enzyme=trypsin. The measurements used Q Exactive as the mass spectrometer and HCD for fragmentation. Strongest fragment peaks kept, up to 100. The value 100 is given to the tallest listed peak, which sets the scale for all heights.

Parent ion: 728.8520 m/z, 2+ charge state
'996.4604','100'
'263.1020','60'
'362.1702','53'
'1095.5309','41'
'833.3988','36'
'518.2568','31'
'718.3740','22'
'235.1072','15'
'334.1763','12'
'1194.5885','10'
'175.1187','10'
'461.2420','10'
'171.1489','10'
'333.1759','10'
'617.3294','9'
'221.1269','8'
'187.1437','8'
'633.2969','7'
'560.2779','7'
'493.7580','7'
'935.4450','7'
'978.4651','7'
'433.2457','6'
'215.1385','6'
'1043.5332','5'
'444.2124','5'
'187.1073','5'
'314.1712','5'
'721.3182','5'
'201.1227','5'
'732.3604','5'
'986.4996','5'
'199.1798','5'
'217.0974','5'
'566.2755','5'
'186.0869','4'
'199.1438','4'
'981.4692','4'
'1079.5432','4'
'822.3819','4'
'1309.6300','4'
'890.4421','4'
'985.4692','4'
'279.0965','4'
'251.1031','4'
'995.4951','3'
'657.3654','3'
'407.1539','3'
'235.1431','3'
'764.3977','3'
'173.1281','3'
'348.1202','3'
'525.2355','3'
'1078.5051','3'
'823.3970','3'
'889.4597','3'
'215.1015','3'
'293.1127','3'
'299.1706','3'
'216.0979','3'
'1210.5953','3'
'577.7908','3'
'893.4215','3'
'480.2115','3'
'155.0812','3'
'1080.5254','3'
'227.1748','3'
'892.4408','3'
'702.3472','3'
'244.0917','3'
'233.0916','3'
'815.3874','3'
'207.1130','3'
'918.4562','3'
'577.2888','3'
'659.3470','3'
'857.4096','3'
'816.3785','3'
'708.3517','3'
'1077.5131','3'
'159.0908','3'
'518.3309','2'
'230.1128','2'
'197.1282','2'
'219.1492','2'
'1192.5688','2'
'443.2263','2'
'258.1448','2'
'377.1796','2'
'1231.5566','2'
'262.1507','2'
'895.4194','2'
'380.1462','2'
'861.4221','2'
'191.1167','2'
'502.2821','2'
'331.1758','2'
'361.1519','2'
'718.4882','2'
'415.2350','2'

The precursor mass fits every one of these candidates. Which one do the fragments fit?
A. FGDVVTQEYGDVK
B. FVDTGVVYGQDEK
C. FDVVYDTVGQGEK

Answer: C

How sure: 0.99
Annotated peaks: {"171.1489": "internal-VV-CO", "173.1281": "internal-TV-CO", "186.0869": "internal-GQ", "187.1073": "internal-DV-CO", "199.1438": "internal-VV", "201.1227": "internal-TV", "215.1015": "internal-DV", "235.1072": "a2", "251.1031": "internal-YD-CO", "258.1448": "y2-H2O", "263.1020": "b2", "279.0965": "internal-YD", "314.1712": "internal-DVV", "333.1759": "y3", "334.1763": "a3", "362.1702": "b3", "380.1462": "internal-YDT", "433.2457": "a4", "443.2263": "b4-H2O", "444.2124": "y4-NH3", "461.2420": "b4", "518.2568": "y5", "617.3294": "y6", "718.3740": "y7", "721.3182": "b6-H2O", "815.3874": "y8-H2O", "816.3785": "y8-NH3", "833.3988": "y8", "978.4651": "b9-H2O", "996.4604": "b9", "1077.5131": "y10-H2O", "1078.5051": "y10-NH3", "1095.5309": "y10", "1194.5885": "y11", "1309.6300": "y12"}